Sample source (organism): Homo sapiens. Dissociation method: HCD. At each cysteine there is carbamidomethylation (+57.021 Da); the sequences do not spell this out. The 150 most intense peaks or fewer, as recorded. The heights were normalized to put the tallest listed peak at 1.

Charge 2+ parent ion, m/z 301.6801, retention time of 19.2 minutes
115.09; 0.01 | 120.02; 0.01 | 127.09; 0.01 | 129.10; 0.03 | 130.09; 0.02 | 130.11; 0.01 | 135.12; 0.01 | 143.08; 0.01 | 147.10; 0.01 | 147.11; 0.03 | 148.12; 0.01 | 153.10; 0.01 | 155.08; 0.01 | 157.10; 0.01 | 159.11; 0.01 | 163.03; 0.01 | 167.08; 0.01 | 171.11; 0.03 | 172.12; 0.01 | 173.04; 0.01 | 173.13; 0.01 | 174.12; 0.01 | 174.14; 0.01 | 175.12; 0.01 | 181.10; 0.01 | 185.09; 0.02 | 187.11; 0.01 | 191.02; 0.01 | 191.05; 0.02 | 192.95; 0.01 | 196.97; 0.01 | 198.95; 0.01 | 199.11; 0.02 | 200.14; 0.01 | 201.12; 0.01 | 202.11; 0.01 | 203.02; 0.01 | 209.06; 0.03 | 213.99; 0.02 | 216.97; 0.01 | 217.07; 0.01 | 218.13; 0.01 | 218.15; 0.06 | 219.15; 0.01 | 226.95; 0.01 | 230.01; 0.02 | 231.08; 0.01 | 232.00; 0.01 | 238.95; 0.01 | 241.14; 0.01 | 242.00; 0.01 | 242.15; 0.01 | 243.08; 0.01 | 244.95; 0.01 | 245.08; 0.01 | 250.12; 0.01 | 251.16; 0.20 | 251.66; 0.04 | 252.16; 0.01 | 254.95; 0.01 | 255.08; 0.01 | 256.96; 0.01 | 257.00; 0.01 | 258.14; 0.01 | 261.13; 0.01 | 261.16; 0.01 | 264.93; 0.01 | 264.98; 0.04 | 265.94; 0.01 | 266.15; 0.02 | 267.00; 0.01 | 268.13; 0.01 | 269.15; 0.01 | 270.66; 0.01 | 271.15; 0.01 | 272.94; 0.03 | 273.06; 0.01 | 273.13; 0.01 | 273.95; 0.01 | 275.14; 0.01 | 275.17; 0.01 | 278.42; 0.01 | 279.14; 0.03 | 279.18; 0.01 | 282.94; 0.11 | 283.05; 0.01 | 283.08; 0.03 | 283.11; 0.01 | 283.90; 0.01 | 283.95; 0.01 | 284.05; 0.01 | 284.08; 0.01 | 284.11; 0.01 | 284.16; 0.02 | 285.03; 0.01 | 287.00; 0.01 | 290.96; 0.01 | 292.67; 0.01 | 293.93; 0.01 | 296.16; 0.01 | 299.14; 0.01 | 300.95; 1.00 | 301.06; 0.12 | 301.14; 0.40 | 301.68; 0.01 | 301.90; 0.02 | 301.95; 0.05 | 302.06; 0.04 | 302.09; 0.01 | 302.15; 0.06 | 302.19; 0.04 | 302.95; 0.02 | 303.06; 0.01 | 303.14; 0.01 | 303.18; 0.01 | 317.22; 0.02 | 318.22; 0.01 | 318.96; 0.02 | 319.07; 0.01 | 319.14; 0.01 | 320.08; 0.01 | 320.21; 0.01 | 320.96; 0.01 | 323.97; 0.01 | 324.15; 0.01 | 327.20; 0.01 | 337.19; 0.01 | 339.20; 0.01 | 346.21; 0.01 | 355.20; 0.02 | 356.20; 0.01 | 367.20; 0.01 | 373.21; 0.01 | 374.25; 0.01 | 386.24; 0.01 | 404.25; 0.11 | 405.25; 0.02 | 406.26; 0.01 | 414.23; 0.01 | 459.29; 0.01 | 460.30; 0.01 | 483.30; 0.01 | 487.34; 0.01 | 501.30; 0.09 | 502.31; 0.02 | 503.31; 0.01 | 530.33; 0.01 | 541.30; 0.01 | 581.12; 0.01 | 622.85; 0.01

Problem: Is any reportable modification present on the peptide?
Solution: None to report.

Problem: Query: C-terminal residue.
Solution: K = lysine.

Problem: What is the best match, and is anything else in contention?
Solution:
  TPSVAK [very strong, 99%]

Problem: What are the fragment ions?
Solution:
147.11 → y1
218.15 → y2
317.22 → y3
404.25 → y4
501.30 → y5
251.16 → y5++
199.11 → b2
129.10 → y1-H2O
130.09 → y1-NH3
200.14 → y2-H2O
201.12 → y2-NH3
386.24 → y4-H2O
483.30 → y5-H2O
242.15 → y5-H2O++
181.10 → b2-H2O
268.13 → b3-H2O
367.20 → b4-H2O
171.11 → a2
258.14 → a3
292.67 → precursor-H2O++
301.68 → precursor++
157.10 → internal PS-CO
159.11 → internal SV-CO
167.08 → internal PS-H2O
185.09 → internal PS
187.11 → internal SV
266.15 → internal PSV-H2O
284.16 → internal PSV
355.20 → internal PSVA
130.11 → y1-H2O 13C
148.12 → y1 13C
172.12 → a2 13C
219.15 → y2 13C
251.66 → y5++ 13C
252.16 → y5++ 13C2
318.22 → y3 13C
356.20 → internal PSVA 13C
405.25 → y4 13C
406.26 → y4 13C2
502.31 → y5 13C
503.31 → y5 13C2

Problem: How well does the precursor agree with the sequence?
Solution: The deviation from the calculated m/z of 301.6790 is +3.5 ppm.

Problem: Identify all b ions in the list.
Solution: b2.

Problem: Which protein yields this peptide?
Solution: Ewing's tumor-associated antigen 1 (ETAA1, Q9NY74), residues 165 to 170; the same sequence is also encoded elsewhere (other genes: 2).

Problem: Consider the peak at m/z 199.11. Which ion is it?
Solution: At m/z 199.11: b2, corresponding to the first 2 residues (TP), charge 1+.